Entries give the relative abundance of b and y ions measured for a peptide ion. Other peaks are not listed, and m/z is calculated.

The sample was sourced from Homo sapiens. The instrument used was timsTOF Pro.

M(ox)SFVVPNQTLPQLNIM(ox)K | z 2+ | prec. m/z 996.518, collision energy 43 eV
1. 580.280 100 <b5>
2. 481.212 96 <b4>
3. 382.143 60 <b3>
4. 1412.757 57 <y12>
5. 1073.602 40 <y9>
6. 791.376 36 <b7>
7. 762.418 35 <y6>
8. 859.471 35 <y7>
9. 634.359 34 <y5>
10. 407.232 32 <y3>
11. 1020.482 30 <b9>
12. 294.148 27 <y2>
13. 1511.825 24 <y13>
14. 235.075 15 <b2>
15. 521.275 14 <y4>
16. 1201.661 14 <y10>
17. 1230.619 13 <b11>
18. 677.333 11 <b6>
19. 1133.566 7 <b10>
20. 919.434 6 <b8>

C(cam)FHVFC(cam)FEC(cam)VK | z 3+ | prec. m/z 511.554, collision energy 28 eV
1. 445.165 100 <b3>
2. 842.354 87 <y6>
3. 544.234 63 <b4>
4. 246.181 60 <y2>
5. 851.333 46 <b6>
6. 535.254 41 <y4>
7. 691.302 39 <b5>
8. 613.278 38 <y9²⁺>
9. 346.155 28 <b5²⁺>
10. 308.106 27 <b2>
11. 495.215 27 <y7²⁺>
12. 682.323 26 <y5>
13. 421.680 24 <y6²⁺>
14. 406.212 21 <y3>
15. 989.422 17 <y7>
16. 1287.474 11 <b9>
17. 1088.490 5 <y8>
18. 1127.444 5 <b8>

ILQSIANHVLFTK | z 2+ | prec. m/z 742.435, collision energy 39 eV
1. 626.387 100 <b6>
2. 607.381 85 <y5>
3. 555.350 79 <b5>
4. 976.557 77 <b9>
5. 929.520 72 <y8>
6. 744.440 62 <y6>
7. 248.160 60 <y2>
8. 740.430 56 <b7>
9. 227.175 53 <b2>
10. 1337.758 50 <b12>
11. 395.229 48 <y3>
12. 1129.636 47 <y10>
13. 877.489 46 <b8>
14. 355.234 35 <b3>
15. 442.266 30 <b4>
16. 1236.710 27 <b11>
17. 508.313 25 <y4>
18. 1042.604 22 <y9>
19. 1089.641 21 <b10>
20. 858.483 10 <y7>
21. 1257.695 10 <y11>

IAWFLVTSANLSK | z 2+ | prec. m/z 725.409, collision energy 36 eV
1. 518.276 100 <b4>
2. 720.389 91 <y7>
3. 234.145 74 <y2>
4. 932.541 68 <y9>
5. 989.545 54 <b9>
6. 461.272 48 <y4>
7. 619.341 44 <y6>
8. 1079.609 42 <y10>
9. 631.360 42 <b5>
10. 347.229 41 <y3>
11. 371.208 41 <b3>
12. 819.457 34 <y8>
13. 1336.726 33 <y12>
14. 730.429 27 <b6>
15. 532.309 21 <y5>

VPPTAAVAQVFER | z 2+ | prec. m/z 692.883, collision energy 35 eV
1. 749.394 100 <y6>
2. 1188.637 71 <y11>
3. 294.181 63 <b3>
4. 990.537 56 <y9>
5. 451.230 51 <y3>
6. 636.372 50 <b7>
7. 678.357 48 <y5>
8. 919.500 47 <y8>
9. 848.462 46 <y7>
10. 835.467 44 <b9>
11. 537.303 43 <b6>
12. 550.298 42 <y4>
13. 395.229 40 <b4>
14. 466.266 39 <b5>
15. 1285.690 31 <y12>
16. 1091.584 18 <y10>

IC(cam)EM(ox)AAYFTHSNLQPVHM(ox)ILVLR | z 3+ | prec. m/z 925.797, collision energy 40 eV
1. 961.027 100 <y16²⁺>
2. 887.493 69 <y15²⁺>
3. 274.122 67 <b2>
4. 841.869 64 <b14²⁺>
5. 611.360 50 <y10²⁺>
6. 1042.559 49 <y17²⁺>
7. 1078.078 47 <y18²⁺>
8. 1002.406 46 <b8>
9. 1187.114 45 <y20²⁺>
10. 547.331 44 <y9²⁺>
11. 449.271 41 <y7²⁺>
12. 498.805 41 <y8²⁺>
13. 664.276 40 <b11²⁺>
14. 855.338 40 <b7>
15. 500.355 38 <y4>
16. 613.440 38 <y5>
17. 403.165 36 <b3>
18. 550.200 36 <b4>
19. 760.475 36 <y6>
20. 836.969 35 <y14²⁺>
21. 996.602 35 <y8>
22. 939.929 34 <b16²⁺>
23. 1244.595 34 <b21²⁺>
24. 387.271 33 <y3>
25. 1103.454 33 <b9>
26. 1093.655 30 <y9>
27. 1251.635 16 <y21²⁺>
28. 692.274 9 <b6>
29. 621.237 8 <b5>
30. 897.534 8 <y7>
31. 1441.588 8 <b12>
32. 1113.596 8 <y19²⁺>

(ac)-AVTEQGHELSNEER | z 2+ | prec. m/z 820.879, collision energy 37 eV
1. 1070.486 100 <y9>
2. 433.204 83 <y3>
3. 304.162 59 <y2>
4. 634.279 57 <y5>
5. 1007.479 46 <b9>
6. 571.272 40 <b5>
7. 1013.465 38 <y8>
8. 894.395 28 <b8>
9. 747.363 26 <y6>
10. 876.406 23 <y7>
11. 765.353 10 <b7>

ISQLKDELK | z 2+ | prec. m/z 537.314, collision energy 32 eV
1. 504.266 100 <y4>
2. 745.445 81 <y6>
3. 632.361 68 <y5>
4. 960.536 61 <y8>
5. 389.239 50 <y3>
6. 873.504 44 <y7>
7. 260.197 24 <y2>
8. 685.388 23 <b6>
9. 570.361 23 <b5>
10. 329.182 23 <b3>
11. 814.430 23 <b7>
12. 927.515 19 <b8>
13. 442.266 11 <b4>